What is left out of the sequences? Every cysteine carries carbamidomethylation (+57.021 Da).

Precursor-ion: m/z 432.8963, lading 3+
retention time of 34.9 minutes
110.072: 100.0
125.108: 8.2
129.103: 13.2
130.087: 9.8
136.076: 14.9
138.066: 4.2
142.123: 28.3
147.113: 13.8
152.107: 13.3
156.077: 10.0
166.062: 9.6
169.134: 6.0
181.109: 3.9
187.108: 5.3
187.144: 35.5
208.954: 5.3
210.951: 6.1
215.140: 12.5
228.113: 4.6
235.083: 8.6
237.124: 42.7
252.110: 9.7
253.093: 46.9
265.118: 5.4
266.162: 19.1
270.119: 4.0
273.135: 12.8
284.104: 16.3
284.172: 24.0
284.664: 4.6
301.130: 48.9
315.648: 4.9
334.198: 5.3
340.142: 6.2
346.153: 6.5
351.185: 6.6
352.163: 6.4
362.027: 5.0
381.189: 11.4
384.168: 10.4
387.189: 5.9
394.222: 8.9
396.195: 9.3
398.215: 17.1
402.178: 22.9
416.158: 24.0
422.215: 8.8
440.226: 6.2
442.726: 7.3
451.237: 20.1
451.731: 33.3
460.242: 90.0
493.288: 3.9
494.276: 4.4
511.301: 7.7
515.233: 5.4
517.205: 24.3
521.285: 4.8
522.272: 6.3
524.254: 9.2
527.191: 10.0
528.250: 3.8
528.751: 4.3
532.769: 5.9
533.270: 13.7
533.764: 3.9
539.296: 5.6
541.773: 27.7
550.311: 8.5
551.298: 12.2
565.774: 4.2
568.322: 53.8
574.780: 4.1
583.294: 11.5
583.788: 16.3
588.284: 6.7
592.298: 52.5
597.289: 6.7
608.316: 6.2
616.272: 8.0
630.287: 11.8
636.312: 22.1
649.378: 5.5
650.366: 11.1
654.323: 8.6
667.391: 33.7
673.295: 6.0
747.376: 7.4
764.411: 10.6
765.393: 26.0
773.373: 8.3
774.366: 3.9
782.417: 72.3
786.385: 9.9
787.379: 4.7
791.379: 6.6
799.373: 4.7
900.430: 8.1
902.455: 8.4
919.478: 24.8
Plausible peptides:
1) LTYHDVGLNHK (prob. 0.99)
Calculated monoisotopic mass: 1295.6622 Da | Protein's organism: Homo sapiens | Neutral mass: 1295.667 Da | Residues whose order the peaks leave open: none
Peak assignments:
* 110.07 = Imm-H
* 460.24 = y8²⁺
* 782.42 = y7
* 568.32 = y5
* 592.30 = y10²⁺
* 301.13 = internal YH
* 253.09 = internal HD
* 237.12 = internal TY-CO
* 187.14 = a2
* 667.39 = y6
* 451.73 = y8-NH3²⁺
* 541.77 = y9²⁺
* 765.39 = y7-NH3
* 919.48 = y8
* 517.21 = internal TYHD
* 416.16 = internal YHD
* 284.17 = y2
* 402.18 = internal TYH
* 451.24 = y8-H2O²⁺
* 266.16 = y2-H2O
* 398.22 = y3
* 583.79 = y10-NH3²⁺
* 136.08 = Imm-Y
* 147.11 = y1
* 129.10 = y1-H2O
* 273.14 = internal YH-CO
* 215.14 = b2
* 551.30 = y5-NH3
* 630.29 = b5
* 583.29 = y10-H2O²⁺
* 381.19 = y3-NH3
* 650.37 = y6-NH3
* 764.41 = y7-H2O
* 384.17 = internal TYH-H2O
* 786.39 = b7
* 130.09 = y1-NH3
* 252.11 = internal NH
* 422.22 = internal GLNH
* 902.46 = y8-NH3
* 511.30 = y4
* 352.16 = internal HDV
* 532.77 = y9-H2O²⁺
* 265.12 = internal TY
* 334.20 = y6²⁺
* 315.65 = b5²⁺
* 284.66 = y5²⁺
* 494.28 = y4-NH3
* 493.29 = y4-H2O

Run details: Sample from Homo sapiens. How were the ions fragmented? By HCD.